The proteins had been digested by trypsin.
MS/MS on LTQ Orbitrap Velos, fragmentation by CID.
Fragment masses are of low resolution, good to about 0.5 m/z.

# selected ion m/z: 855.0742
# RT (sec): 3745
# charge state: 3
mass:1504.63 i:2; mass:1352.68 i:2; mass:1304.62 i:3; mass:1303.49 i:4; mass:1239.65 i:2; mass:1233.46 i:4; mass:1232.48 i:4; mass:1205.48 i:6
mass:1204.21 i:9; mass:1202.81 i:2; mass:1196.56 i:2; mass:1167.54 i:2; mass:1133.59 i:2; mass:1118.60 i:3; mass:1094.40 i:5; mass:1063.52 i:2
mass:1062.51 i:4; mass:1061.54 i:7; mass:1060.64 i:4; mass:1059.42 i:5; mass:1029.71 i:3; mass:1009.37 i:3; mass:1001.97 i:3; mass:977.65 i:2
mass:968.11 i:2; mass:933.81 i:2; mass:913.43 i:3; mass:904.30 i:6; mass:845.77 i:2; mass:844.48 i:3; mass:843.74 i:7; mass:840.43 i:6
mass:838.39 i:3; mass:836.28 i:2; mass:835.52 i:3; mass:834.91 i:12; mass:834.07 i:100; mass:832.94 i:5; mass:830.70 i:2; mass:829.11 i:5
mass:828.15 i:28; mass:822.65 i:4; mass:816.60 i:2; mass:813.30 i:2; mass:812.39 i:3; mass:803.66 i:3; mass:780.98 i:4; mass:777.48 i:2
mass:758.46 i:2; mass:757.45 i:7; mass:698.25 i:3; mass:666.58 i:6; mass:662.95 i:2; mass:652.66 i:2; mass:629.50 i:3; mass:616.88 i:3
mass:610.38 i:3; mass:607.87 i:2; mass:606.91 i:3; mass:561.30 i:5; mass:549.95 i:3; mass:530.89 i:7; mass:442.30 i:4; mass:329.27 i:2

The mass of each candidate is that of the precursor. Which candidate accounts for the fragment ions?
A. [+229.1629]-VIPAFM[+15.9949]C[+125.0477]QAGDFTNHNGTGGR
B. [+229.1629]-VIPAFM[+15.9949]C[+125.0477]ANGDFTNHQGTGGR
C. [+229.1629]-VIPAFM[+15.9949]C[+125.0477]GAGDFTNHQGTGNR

A: [+229.1629]-VIPAFM[+15.9949]C[+125.0477]QAGDFTNHNGTGGR. Match counts for b and y ions: 20 for A, 9 for B and 11 for C.

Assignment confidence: very strong
Fragment annotation: b1 329.27, b2 442.30, y10(2+) 530.89, y6 561.30, b4 610.38, y12(2+) 616.88, y7 698.25, b5 757.45, b5 13C 758.46, y8 812.39, y9 913.43, b15(2+) 1001.97, y19(2+) 1061.54, y12 1232.48, y13 1303.49, y13 13C 1304.62